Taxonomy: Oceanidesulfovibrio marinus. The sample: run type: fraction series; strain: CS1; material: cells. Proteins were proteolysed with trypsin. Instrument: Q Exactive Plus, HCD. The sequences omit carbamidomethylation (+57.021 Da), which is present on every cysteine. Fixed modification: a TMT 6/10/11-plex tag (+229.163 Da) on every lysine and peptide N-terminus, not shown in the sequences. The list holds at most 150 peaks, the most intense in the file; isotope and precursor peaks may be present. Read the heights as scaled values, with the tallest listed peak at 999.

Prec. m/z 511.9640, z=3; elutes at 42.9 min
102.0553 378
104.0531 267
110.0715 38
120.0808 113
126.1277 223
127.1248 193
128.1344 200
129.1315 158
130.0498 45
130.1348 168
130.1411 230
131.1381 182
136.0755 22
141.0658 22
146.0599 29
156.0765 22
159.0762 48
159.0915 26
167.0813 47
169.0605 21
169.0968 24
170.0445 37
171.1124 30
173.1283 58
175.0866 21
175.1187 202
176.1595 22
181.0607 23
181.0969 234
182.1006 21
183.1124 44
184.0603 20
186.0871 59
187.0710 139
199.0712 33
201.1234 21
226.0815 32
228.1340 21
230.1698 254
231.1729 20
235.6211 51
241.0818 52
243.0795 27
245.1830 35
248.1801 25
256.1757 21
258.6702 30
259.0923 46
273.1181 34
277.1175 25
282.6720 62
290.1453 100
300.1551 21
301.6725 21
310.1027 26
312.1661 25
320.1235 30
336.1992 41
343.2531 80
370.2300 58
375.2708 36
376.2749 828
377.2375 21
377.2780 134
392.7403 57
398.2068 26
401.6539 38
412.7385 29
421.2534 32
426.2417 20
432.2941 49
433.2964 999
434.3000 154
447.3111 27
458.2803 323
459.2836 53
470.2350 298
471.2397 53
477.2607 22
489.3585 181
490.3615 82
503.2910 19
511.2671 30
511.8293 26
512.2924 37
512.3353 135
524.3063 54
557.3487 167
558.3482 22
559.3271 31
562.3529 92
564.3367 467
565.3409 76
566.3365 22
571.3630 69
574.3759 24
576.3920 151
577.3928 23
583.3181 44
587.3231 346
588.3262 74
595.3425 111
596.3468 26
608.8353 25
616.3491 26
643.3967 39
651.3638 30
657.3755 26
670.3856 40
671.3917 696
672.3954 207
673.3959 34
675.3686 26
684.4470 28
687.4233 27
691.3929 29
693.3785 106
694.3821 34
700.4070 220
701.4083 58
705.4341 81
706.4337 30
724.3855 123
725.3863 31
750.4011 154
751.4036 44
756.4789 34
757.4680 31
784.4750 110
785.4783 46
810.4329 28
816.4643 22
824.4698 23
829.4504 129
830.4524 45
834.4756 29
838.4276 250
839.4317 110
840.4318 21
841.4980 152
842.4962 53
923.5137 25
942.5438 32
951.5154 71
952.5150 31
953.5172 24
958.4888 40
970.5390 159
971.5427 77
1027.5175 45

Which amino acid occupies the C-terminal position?
Lysine, written K.

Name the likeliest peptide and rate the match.
LDVNLGEMGK 0.99

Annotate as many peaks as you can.
102.0553: imm(E), 104.0531: imm(M), 126.1277: tag reporter, 127.1248: tag reporter, 128.1344: tag reporter, 129.1315: tag reporter, 130.1348: tag reporter, 130.1411: tag reporter, 131.1381: tag reporter, 159.0762: int(GE-CO), 169.0605: int(GE-H2O), 171.1124: int(LG), 187.0710: int(GE), 228.1340: int(NL), 230.1698: tag ion, 231.1729: tag ion M+1, 282.6720: y3++, 300.1551: int(LGE), 343.2531: b1, 376.2749: y1, 377.2780: y1 M+1, 433.2964: y2, 434.3000: y2 M+1, 458.2803: b2, 459.2836: b2 M+1, 557.3487: b3, 558.3482: b3 M+1, 564.3367: y3, 565.3409: y3 M+1, 643.3967: a4, 671.3917: b4, 672.3954: b4 M+1, 673.3959: b4 M+2, 675.3686: y4-H2O, 693.3785: y4, 694.3821: y4 M+1, 750.4011: y5, 751.4036: y5 M+1, 756.4789: a5, 784.4750: b5, 785.4783: b5 M+1, 824.4698: b6-NH3, 841.4980: b6, 842.4962: b6 M+1, 942.5438: a7, 970.5390: b7, 971.5427: b7 M+1

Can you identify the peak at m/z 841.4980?
It is b6 at m/z 841.4980: the first 6 residues (LDVNLG), charge 1+.

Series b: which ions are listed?
b1, b2, b3, b4, b5, b6 and b7.